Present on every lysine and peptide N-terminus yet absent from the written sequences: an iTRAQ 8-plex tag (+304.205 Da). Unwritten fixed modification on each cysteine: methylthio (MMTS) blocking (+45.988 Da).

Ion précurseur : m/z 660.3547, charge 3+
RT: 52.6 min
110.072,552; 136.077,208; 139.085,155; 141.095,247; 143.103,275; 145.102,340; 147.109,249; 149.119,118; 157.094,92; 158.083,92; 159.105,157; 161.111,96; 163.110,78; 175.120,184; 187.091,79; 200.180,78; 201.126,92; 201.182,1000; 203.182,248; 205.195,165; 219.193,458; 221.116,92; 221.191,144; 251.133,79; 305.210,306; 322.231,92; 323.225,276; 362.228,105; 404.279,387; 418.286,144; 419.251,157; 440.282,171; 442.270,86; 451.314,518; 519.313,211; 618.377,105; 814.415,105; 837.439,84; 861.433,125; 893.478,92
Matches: {"VDVFREDLCTK": "90%"}
Modified residues: only the fixed ones | Formula: C72[13C]14H143N21[15N]2O25S2 | Precursor mass error: -2.8 ppm | Intensity explained: 15% | Backbone bonds with an ion: 4 of 10 | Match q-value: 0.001 | Source protein: Proteasome activator complex subunit 1 (PSME1, Q06323) | Position in protein: 14-24 | Neutral mass: 1978.042 Da | Residues whose order the peaks leave open: F4-T10
Annotated peaks:
- y1, 451.31
- b1, 404.28
- b2, 519.31
- b3, 618.38

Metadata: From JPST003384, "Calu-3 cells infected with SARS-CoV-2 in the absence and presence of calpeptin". The sample was prepared from Homo sapiens. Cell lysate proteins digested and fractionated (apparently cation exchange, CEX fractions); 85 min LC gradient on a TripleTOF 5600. Conditions of this sample: strain: Calu-3; material: cells. For digestion, trypsin was used. Spectra were acquired on TripleTOF 5600.